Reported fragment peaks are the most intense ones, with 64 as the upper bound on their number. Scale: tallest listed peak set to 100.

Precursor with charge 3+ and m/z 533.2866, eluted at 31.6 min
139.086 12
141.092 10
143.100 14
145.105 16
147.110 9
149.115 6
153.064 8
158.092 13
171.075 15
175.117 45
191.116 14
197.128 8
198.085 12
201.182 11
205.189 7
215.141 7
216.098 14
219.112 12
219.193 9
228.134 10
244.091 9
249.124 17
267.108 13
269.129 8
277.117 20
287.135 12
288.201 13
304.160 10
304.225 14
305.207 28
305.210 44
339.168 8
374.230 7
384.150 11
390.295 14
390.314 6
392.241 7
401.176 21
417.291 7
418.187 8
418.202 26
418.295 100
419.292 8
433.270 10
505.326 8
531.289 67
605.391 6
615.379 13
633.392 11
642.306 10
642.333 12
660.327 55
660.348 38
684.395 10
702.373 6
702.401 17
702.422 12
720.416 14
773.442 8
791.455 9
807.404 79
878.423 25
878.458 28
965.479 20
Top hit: [iTRAQ8plex]-INTSAFELNER, probability 99%
Modifications: an iTRAQ 8-plex tag on the N-terminus | Formula: C62[13C]7H112N19[15N]O23 | Calculated monoisotopic mass: 1596.8414 Da | Precursor mass error: -2.2 ppm | Intensity explained: 65% | Cleavages seen: 9 of 10 | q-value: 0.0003 | Protein: Titin (TTN, A0ABI8A553) | Position in protein: 33479-33489 | Species: Felis catus | Neutral mass: 1596.838 Da | Residues whose order the peaks leave open: N2-T3
Peak annotations:
y_1-NH3 158.092
y_1 175.117
internal AF-CO 191.116
internal NT-H2O 198.085
internal NT 216.098
internal AF 219.112
internal LN 228.134
internal NE 244.091
internal FE-CO 249.124
internal FE 277.117
y_2-NH3 287.135
y_2 304.160
tag ion 305.210
a_1 390.295
y_3-NH3 401.176
y_3 418.202
b_1 418.295
y_4 531.289
a_3 605.391
b_3-H2O 615.379
b_3 633.392
y_5-H2O 642.333
y_5 660.327
b_4-H2O 702.401
b_4 720.416
b_5-H2O 773.442
b_5 791.455
y_6 807.404
y_7 878.423
y_8 965.479

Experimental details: The sample was taken from Felis catus. Experimental condition: time: 7 days post-infection. Digestion protease: trypsin. Measured on TripleTOF 5600.